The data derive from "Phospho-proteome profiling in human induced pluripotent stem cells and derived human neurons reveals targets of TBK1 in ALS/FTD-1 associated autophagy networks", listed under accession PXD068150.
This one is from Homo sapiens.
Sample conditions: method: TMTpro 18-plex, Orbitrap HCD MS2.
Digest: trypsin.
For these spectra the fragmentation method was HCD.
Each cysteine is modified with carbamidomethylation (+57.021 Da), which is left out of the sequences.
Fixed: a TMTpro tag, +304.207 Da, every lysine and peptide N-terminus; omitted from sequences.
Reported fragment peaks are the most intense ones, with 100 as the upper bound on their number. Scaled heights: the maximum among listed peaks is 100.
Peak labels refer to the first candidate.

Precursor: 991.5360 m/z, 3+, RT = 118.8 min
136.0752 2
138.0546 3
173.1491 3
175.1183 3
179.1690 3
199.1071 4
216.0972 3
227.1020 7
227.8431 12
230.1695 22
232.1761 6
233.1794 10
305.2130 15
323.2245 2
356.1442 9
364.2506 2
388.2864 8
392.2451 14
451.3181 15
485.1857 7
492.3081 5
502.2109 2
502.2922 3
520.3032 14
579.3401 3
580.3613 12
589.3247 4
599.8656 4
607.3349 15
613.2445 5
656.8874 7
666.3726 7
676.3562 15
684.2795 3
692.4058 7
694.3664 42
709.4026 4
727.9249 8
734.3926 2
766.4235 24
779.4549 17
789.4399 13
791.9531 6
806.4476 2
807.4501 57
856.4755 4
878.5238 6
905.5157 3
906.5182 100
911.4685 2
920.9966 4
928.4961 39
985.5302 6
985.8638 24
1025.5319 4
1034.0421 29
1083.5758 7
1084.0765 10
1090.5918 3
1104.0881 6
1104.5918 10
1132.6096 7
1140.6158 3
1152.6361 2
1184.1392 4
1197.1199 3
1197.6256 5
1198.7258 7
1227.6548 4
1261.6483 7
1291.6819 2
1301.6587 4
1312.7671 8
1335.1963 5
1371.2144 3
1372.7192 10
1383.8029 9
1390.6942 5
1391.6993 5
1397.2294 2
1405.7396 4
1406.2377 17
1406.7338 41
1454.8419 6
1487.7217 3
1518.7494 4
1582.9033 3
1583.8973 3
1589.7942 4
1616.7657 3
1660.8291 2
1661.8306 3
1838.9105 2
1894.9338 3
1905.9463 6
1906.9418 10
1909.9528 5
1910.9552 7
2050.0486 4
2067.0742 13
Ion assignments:
ion	m/z
y(1) +K	451.3181
y(2) +E	580.3613
y(3) +E	709.4026
y(4) +G	766.4235
y(5) +K	1198.7258
y(5)²⁺	599.8656
y(6) +N	1312.7671
y(6)²⁺	656.8874
y(7) +A	1383.8029
y(7)²⁺	692.4058
y(8) +A	1454.8419
y(8)²⁺	727.9249
y(9) +Q	1582.9033
y(9)²⁺	791.9531
y(10)²⁺ +E	856.4755
y(11)²⁺ +E	920.9966
y(13) +PE	2067.0742
y(13)²⁺	1034.0421
y(14)²⁺ +V	1083.5758
b(1) +S	392.2451
b(2) +Q	520.3032
b(3) +S	607.3349
b(4) +S	694.3664
b(5) +I	807.4501
b(6) +V	906.5182
b(8) +PE	1132.6096
b(9) +E	1261.6483
b(10) +E	1390.6942
b(11) +Q	1518.7494
b(12) +A	1589.7942
b(13) +A	1660.8291
b(15)²⁺ +NK	1104.0881
b(17)²⁺ +GE	1197.1199
y(13)-NH3	2050.0486
y(13)-NH3²⁺	1025.5319
b(2)-H2O	502.2922
b(3)-H2O	589.3247
b(4)-H2O	676.3562
b(5)-H2O	789.4399
a(1)	364.2506
a(2)	492.3081
a(3)	579.3401
a(4)	666.3726
a(5)	779.4549
a(6)	878.5238
p-NH3³⁺	985.8638
int. PE-CO	199.1071
int. QS	216.0972
int. PE	227.1020
int. PEE	356.1442
int. PEEE	485.1857
int. PEEEQ	613.2445
int. PEEEQA	684.2795
whole tag	305.2130
y(14)²⁺ 13C	1084.0765
b(15)²⁺ 13C	1104.5918
b(17)²⁺ 13C	1197.6256
b(10) 13C	1391.6993
y(9) 13C	1583.8973
b(13) 13C	1661.8306
Candidates, best first:
- SQSSIVPEEEQAANKGEEK	firm, 99%
Calculated mass: 2971.5920 Da | Intensity explained: 70% | Bonds covered: 17 of 18 | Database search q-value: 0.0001 | Protein match: SWI/SNF-related matrix-associated actin-dependent regulator of chromatin subfamily E member 1 (SMARCE1, Q969G3) | Taxon: Homo sapiens | Order taken from the database: P7-E8